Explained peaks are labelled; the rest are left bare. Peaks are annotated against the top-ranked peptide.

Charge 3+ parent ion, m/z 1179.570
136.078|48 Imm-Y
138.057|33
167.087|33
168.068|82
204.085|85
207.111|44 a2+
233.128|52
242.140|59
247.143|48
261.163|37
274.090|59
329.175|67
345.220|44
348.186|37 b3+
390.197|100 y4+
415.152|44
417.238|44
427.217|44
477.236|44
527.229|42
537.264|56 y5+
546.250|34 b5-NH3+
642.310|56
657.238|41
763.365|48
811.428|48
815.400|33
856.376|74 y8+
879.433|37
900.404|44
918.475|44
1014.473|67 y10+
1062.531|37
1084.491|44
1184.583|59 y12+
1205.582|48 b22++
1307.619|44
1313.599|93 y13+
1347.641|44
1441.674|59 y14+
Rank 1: AYLTNLYLSADSDKVQEAIQEGIASATM[Oxidation]FDGAK
Match probability: 90%
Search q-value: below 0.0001
Precursor neutral mass: 3535.688 Da

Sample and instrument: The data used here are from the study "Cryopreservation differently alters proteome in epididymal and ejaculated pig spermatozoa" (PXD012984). Sample: Sus scrofa domesticus. Sperm pellets extracted in urea/thiourea/CHAPS buffer, cleaned by 1D SDS-PAGE, in-gel trypsin digestion; nanoLC C18 180 min gradient on TripleTOF 5600, data-dependent acquisition for the spectral library and SWATH for quantification. Conditions of this sample: material: spermatozoa. Digestion protease: trypsin. Acquisition was done on TripleTOF 5600.